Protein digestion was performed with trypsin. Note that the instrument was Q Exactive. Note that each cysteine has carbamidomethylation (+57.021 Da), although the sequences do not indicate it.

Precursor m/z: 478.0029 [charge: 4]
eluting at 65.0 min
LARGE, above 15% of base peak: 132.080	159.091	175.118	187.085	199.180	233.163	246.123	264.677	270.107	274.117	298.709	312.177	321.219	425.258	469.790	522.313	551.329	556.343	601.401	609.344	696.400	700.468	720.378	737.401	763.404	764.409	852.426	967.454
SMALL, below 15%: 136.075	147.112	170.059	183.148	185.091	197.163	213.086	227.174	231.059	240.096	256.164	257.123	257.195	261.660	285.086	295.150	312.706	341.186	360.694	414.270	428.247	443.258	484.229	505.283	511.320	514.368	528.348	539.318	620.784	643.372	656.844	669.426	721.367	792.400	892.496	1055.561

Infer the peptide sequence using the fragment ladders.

Since the precursor at m/z 478.0029 has charge 4+, its neutral mass is 1907.982 Da.

Reading the y ions from the C-terminus, with water plus a proton (19.018) as the start:
y1 175.118: +156.100 = R
y2 312.177: +137.059 = H
y3 425.258: +113.081 = L/I
y4 522.313: +97.055 = P
y5 609.344: +87.031 = S
y6 737.401: +128.057 = Q
y7 852.426: +115.025 = D
y8 967.454: +115.028 = D
From the final y ion to the whole peptide (MH+): 941.54 = a stretch that the mass alone does not identify

Reading from the N-terminal end, the b series starts at a proton (1.007):
b2 257.195: +256.188 = a gap consistent with K + K
b ion 443.258: +186.063 = possibly W, or A + D, or E + G
b ion 556.343: +113.085 = L/I
b ion 669.426: +113.083 = L/I

Joining the ladders at b 669.426 and y 967.454: 273.12 = possibly C(+57.02) + L/I, or S + W

Combined: {256.188}{186.063}LL{273.12}DDQSPLHR. These steps give only the mass of each gap. L = Leu or Ile.

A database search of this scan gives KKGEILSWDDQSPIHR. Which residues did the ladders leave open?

256.188: KK, 256.190 by calculation
186.063: GE, 186.064 by calculation
273.12: SW, 273.111 by calculation
The whole peptide comes to 1907.985 Da, against 1907.982 measured.

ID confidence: almost certain, 99%
What each peak is: 175.118 is y1; 312.177 is y2; 425.258 is y3; 522.313 is y4; 261.660 is y4²⁺; 609.344 is y5; 737.401 is y6; 852.426 is y7; 967.454 is y8; 484.229 is y8²⁺; 620.784 is y10²⁺; 257.195 is b2; 443.258 is b4; 556.343 is b5; 669.426 is b6; 295.150 is y2-NH3; 505.283 is y4-NH3; 720.378 is y6-NH3; 360.694 is y6-NH3²⁺; 539.318 is b5-NH3; 528.348 is a5; 185.091 is internal SP; 199.180 is internal IL-CO; 227.174 is internal IL; 231.059 is internal DD; 246.123 is internal SW-CO; 274.117 is internal SW; 428.247 is internal KGEI; 159.091 is imm(W)